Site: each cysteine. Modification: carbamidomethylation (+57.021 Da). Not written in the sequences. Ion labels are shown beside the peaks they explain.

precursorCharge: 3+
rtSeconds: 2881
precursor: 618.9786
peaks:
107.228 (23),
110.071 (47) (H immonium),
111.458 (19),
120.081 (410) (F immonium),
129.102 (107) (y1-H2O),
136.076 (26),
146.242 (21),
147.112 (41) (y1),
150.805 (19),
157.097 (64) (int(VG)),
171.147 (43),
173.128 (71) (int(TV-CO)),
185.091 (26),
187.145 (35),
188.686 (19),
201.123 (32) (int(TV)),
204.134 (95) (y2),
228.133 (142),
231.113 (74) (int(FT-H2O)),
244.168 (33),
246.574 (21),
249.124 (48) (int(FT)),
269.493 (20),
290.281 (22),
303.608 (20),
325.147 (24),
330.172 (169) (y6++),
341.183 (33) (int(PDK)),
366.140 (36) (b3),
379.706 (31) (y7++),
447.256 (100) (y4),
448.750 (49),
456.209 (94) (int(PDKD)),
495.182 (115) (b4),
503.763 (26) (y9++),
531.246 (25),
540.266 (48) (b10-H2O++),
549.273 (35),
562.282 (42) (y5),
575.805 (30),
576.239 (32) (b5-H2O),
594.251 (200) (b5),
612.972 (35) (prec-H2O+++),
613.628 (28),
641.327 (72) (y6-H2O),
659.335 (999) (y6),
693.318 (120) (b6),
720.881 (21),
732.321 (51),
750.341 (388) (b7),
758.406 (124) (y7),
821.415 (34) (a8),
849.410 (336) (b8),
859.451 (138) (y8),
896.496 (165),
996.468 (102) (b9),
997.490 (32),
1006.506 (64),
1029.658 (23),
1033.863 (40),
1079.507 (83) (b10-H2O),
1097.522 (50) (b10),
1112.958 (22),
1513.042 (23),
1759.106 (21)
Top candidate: (ac)-EGHEVVGVFTVPDKDGK (prob. 99%)
Source protein: Cytosolic 10-formyltetrahydrofolate dehydrogenase (ALDH1L1, O75891)
Location: 22-38
Organism: Homo sapiens
Measured neutral mass: 1853.914 Da

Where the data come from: The sample under study is from Homo sapiens. For digestion, trypsin was used. Acquired with HCD fragmentation.